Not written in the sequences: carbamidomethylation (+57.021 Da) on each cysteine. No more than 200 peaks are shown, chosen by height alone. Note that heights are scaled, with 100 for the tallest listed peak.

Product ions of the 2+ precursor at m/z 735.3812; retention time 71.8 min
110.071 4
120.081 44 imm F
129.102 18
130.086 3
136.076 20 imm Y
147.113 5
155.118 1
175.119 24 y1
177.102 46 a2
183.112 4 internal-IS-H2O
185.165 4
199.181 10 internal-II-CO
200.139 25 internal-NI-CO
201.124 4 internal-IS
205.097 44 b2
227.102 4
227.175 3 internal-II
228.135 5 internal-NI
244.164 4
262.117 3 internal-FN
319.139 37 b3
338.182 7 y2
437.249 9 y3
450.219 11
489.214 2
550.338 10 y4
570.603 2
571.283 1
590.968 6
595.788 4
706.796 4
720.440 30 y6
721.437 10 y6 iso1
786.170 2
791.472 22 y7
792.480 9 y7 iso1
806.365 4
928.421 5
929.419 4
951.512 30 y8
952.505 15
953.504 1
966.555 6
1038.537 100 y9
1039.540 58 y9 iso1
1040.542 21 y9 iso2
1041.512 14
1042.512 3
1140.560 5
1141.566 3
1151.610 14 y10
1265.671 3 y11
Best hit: GFNISCAGIIVYR
Confidence: 99%
PTMs: only the fixed ones
Molecular formula: C66H104N18O18S
Precursor mass error: -1.2 ppm
Neutral mass: 1468.748 Da
Residues the ladder does not order: G1-F2, G8-I9

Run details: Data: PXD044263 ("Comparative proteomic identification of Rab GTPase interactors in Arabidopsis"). The sample was prepared from Arabidopsis thaliana. Conditions of this sample: strain: Col-0; material: roots; treatment: naphthyl acetic acid; dose: 5 µM; time: 3 days after treatment (17 days growth); medium: 0.3x Murashige and Skoog, 1% sucrose, liquid; extract: anti-GFP co-immunoprecipitation of crosslinked microsomes. Digestion enzyme: trypsin. The experiment used Q Exactive as its mass spectrometer.